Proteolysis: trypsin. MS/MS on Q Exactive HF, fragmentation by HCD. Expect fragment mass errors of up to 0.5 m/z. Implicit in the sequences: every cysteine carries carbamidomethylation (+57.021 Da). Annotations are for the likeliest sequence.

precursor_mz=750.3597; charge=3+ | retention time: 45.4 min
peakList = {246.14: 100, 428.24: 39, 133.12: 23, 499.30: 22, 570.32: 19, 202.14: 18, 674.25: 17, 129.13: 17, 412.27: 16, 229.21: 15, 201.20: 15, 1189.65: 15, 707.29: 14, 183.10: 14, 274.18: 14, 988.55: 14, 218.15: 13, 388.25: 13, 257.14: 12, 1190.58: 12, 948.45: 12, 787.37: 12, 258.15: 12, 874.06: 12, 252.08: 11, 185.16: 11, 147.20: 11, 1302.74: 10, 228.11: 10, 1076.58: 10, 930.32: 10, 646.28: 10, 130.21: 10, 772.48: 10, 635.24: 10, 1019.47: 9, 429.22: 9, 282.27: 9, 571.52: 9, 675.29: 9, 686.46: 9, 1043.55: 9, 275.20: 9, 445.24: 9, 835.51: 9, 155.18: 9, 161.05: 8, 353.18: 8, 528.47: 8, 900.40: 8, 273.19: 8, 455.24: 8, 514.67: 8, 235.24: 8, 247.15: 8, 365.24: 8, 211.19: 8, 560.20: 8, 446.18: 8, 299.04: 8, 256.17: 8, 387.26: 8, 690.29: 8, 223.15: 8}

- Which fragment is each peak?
  y1+ 147.20; y2+ 275.20; y3+ 412.27; y4+ 499.30; y5+ 570.32; y6+ 707.29; y7+ 835.51; y8+ 948.45; y9+ 1076.58; y10+ 1189.65; y11+ 1302.74; y14++ 874.06; b2+ 274.18; b3+ 388.25; y1-H2O+ 129.13; y6-NH3+ 690.29; b2-H2O+ 256.17; b5-NH3+ 646.28; b7-NH3+ 930.32; a1+ 133.12; a2+ 246.14; a5+ 635.24; y2-H2O+ or b2-NH3+ 257.14; y5+ M+1 571.52; y10+ M+1 1190.58

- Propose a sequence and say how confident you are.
  CLNDCFHILQLQHASHQK
Match confidence: 0.99

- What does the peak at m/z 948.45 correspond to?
  You are looking at y8+ at m/z 948.45, which corresponds to the last 8 residues (LQHASHQK), charge 1+.

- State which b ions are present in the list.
  b2 and b3.